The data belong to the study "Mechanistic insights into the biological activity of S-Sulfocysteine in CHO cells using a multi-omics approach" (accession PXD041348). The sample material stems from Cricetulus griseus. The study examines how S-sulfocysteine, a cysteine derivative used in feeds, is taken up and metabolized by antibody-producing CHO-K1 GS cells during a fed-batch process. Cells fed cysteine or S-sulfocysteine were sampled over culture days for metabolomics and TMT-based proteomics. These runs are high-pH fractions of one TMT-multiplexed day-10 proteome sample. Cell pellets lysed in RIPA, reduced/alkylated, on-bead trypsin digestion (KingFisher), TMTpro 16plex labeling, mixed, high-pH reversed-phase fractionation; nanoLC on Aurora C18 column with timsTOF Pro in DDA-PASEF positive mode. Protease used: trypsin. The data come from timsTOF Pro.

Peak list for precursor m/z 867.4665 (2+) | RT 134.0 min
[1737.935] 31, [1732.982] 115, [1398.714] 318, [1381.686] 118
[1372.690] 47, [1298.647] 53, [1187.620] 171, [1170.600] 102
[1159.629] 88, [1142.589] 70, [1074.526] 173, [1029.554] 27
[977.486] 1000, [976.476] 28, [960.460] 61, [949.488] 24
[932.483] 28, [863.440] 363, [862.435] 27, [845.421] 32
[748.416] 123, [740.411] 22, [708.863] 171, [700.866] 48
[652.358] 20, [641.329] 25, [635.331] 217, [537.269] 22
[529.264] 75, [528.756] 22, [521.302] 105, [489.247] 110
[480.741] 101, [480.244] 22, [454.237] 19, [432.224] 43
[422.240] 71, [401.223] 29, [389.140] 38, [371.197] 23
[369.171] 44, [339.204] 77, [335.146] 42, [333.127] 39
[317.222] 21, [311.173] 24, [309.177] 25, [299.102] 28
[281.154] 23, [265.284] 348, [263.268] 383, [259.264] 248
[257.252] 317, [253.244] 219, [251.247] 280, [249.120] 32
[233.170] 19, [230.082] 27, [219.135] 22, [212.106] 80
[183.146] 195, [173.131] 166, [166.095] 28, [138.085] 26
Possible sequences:
#1 [TMTpro]-SENLDNPIQTVSL: very strong, 99%
Monoisotopic mass: 1732.9168 Da
Error: +1.0 ppm
Matched intensity: 41%
Bonds covered: 7 of 12
Measured neutral mass: 1732.918 Da
Stretches of unproven order: S1-N3, Q9-V11, S12-L13
Peak annotations:
mz,ion
219.135,y2
635.331,b3
748.416,b4
863.440,b5
977.486,b6
1074.526,b7
1187.620,b8
740.411,y7-NH3
960.460,b6-NH3
1170.600,b8-NH3
1298.647,b9-NH3
1398.714,b10-H2O
949.488,a6
1159.629,a8
339.204,PIQ internal